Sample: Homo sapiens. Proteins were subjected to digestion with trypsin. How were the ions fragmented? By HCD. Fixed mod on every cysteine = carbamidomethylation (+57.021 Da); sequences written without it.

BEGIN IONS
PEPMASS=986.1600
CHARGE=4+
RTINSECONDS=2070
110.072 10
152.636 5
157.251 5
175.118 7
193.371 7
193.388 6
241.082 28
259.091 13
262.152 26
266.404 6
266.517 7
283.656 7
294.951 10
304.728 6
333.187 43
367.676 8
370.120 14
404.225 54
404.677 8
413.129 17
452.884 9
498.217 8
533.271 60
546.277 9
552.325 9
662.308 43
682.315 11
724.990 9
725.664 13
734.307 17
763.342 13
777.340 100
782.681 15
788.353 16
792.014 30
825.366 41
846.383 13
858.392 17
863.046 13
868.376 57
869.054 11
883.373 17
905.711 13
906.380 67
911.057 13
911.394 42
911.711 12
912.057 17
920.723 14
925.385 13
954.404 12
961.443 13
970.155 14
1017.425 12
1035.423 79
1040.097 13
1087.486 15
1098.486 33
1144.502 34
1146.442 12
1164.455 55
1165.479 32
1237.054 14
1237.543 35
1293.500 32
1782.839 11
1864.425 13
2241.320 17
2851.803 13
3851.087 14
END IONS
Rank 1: QGEDLAHVQHPTGAGPHAQEEDSQEEEEEDEEAASR
ID confidence: 90%
Elemental formula: C158H237N49O70 | Calculated monoisotopic mass: 3940.6492 Da | Mass error: -9.7 ppm | Matched intensity: 52% | Protein: Transmembrane protein 51 (TMEM51, Q9NW97) | Position in protein: 93-128 | Taxon: Homo sapiens | Neutral mass: 3940.611 Da
Assigned peaks: 777.34 = y7, 1035.42 = y9, 906.38 = y8, 533.27 = y5, 1164.46 = y10, 404.23 = y4, 333.19 = y3, 662.31 = y6, 1144.50 = b22-NH3++, 1098.49 = b10-NH3, 1293.50 = y11, 241.08 = int EE-H2O, 262.15 = y2, 413.13 = b4-NH3, 858.39 = b17-NH3++, 734.31 = b7-NH3, 961.44 = b9-NH3, 259.09 = int EE, 1146.44 = y10-H2O, 1017.43 = y9-H2O, 110.07 = imm(H), 175.12 = y1